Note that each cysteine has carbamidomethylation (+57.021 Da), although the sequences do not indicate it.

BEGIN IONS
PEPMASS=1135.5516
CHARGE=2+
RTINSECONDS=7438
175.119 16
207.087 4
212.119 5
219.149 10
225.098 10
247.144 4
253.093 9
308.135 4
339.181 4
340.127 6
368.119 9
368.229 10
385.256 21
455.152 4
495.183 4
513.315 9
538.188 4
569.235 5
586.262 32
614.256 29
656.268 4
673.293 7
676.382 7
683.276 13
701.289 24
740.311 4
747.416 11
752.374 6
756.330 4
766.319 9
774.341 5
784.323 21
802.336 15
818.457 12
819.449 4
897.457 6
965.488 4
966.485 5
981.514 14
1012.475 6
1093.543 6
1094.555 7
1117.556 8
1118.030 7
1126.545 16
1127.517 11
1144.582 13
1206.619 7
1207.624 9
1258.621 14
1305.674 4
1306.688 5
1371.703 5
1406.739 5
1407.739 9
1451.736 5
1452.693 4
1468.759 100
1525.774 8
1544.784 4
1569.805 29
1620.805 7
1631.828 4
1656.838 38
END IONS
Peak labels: 175.119: y1+ +R; 385.256: y3+ +PI; 513.315: y4+ +Q; 676.382: y5+ +Y; 747.416: y6+ +A; 818.457: y7+ +A; 981.514: y8+ +Y; 1144.582: y9+ +Y; 1258.621: y10+ +N; 1371.703: y11+ +L; 1468.759: y12+ +P; 1569.805: y13+ +T; 1656.838: y14+ +S; 897.457: y15++ +H; 247.144: b2+ +FV; 614.256: b5+ +DDH; 701.289: b6+ +S; 802.336: b7+ +T; 1012.475: b9+ +PL; 368.229: y3-NH3+; 1451.736: y12-NH3+; 683.276: b6-H2O+; 784.323: b7-H2O+; 219.149: a2+; 586.262: a5+; 673.293: a6+; 774.341: a7+; 1126.545: prec-H2O++; 207.087: internal HS-H2O; 225.098: internal HS; 253.093: internal DH; 340.127: internal DHS; 368.119: internal DDH; 455.152: internal DDHS
Interpretation: FVDDHSTPLNYYAAYQPIR 99%
Molecular formula: C105H148N26O31
Mass error: +3.6 ppm
Cleavages seen: 15 of 18
Taxon: Caenorhabditis elegans
Stretches of unproven order: F1-V2, P17-I18

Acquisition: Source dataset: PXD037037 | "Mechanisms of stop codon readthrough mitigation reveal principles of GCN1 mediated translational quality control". The study covers Caenorhabditis elegans and Homo sapiens. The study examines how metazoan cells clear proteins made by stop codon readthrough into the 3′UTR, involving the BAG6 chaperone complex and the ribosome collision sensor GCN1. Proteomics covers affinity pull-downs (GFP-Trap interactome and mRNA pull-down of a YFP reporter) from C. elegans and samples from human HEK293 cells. The enzyme used for digestion was trypsin. The spectra come from Q Exactive HF, and fragmentation was by HCD.